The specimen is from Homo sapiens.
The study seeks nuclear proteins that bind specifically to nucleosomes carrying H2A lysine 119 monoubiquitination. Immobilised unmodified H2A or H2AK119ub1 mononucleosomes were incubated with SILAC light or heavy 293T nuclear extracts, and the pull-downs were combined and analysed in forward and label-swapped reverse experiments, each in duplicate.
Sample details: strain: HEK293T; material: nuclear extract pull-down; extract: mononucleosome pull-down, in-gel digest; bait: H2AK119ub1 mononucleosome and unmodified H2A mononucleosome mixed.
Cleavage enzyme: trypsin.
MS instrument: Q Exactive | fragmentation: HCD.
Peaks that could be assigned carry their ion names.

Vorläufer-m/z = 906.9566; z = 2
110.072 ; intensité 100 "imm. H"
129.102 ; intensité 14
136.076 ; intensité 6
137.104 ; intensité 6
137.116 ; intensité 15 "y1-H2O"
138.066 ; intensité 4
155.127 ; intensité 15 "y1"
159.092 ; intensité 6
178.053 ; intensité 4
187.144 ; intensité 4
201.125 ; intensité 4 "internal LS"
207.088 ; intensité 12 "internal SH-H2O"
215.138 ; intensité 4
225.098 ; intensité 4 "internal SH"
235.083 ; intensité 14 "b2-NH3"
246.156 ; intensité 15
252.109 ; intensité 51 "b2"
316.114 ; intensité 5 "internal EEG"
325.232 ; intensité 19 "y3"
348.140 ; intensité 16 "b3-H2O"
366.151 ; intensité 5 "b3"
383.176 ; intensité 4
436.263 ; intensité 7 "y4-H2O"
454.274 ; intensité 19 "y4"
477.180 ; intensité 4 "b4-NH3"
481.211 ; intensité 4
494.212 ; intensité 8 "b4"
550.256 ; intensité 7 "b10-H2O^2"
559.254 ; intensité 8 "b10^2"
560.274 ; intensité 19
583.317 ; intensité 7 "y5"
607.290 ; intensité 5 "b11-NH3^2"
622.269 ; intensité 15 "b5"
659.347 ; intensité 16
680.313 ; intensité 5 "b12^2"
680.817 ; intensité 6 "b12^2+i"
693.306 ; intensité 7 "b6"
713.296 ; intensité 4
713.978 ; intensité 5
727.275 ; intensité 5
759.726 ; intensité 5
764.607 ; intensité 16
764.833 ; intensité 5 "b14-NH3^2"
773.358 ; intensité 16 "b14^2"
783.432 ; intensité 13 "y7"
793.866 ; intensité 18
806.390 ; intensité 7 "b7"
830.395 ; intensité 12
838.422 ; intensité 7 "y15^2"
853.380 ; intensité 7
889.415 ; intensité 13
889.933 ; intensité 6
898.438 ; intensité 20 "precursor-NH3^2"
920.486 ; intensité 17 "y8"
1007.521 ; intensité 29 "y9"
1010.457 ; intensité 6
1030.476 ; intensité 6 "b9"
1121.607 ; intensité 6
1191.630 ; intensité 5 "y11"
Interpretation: HNNQQALSHSIEEGLK(+8) - 99%
Mods: a heavy SILAC label on K16; Calculated monoisotopic mass: 1811.9006 Da; Explained intensity: 70%; Backbone bonds with an ion: 15 of 15; Protein: E3 ubiquitin-protein ligase RING2 (RNF2, Q99496); Protein's organism: Homo sapiens; Observed mass: 1811.899 Da